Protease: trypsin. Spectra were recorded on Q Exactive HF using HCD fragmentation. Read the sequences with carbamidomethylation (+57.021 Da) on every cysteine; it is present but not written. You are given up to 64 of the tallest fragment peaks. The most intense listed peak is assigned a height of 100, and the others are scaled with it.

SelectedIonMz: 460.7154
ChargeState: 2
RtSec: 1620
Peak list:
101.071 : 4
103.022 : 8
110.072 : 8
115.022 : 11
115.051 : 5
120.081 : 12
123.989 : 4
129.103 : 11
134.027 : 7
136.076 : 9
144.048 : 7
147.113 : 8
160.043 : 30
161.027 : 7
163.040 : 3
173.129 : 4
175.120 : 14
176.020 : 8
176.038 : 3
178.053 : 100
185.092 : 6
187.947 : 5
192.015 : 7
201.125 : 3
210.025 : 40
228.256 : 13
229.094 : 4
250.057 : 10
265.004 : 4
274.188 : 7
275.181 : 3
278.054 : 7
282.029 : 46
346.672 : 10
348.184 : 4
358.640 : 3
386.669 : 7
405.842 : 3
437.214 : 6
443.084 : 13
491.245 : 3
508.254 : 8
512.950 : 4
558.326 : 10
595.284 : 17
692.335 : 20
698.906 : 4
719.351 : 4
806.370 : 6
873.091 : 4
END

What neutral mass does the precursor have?
919.416 Da, found by subtracting 1.00728 from the m/z and multiplying the difference by 2.

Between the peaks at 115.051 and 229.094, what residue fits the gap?
Gap 114.043: asparagine (N), residue mass 114.043.

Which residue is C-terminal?
R = arginine.

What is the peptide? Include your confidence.
#1 GGNPSAFDR [very high]

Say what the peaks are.
115.05 b(2) | 120.08 imm(F) | 175.12 y(1) | 229.09 b(3) | 346.67 y(6)^2+ | 437.21 y(3) | 508.25 y(4) | 595.28 y(5) | 692.34 y(6) | 806.37 y(7)